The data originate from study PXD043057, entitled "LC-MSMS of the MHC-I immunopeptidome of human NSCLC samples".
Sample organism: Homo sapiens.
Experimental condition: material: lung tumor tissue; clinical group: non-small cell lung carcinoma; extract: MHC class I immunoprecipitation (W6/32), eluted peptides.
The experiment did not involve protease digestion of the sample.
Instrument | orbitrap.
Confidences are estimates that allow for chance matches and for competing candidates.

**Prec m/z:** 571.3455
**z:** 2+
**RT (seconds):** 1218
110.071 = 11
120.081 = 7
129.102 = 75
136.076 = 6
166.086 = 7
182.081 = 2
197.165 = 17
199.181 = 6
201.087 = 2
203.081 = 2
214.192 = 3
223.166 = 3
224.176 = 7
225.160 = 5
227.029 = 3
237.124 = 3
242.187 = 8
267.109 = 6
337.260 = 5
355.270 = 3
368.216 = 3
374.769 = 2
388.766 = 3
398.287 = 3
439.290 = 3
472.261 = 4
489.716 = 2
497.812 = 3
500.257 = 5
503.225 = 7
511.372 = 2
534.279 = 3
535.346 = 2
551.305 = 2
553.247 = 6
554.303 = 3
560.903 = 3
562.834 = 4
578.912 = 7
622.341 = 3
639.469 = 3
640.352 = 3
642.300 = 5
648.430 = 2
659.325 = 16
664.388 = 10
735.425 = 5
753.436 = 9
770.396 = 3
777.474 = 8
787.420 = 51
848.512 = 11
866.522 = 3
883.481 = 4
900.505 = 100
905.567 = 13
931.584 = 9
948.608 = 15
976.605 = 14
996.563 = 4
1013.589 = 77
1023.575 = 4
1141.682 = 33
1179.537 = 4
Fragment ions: y1 166.086, y2 237.124, y4 503.225, y5 659.325, y6 787.420, y7 900.505, y8 1013.589, b2 242.187, b3 355.270, b5 639.469, b6^2+ 388.766, b7 905.567, b8 976.605, y5-17 642.300, y6-17 770.396, y7-17 883.481, y8-17 996.563, b2-18 224.176, b2-17 225.160, b3-18 337.260, a2 214.192, a8 948.608, precursor-17^2+ 562.834, precursor 1141.682, internal-EA 201.087, internal-HE 267.109, internal-IKR 398.287, internal-LIKR 511.372, internal-IKRH 535.346, internal-KRHE 551.305, imm. H 110.071, imm. F 120.081
ID: KLIKRHEAF
Estimated probability: 99%
Modifications: none
Formula: C53H88N16O12
Calculated monoisotopic mass: 1140.6768 Da
Mass error: -0.3 ppm
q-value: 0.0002
Residues the ladder does not order: none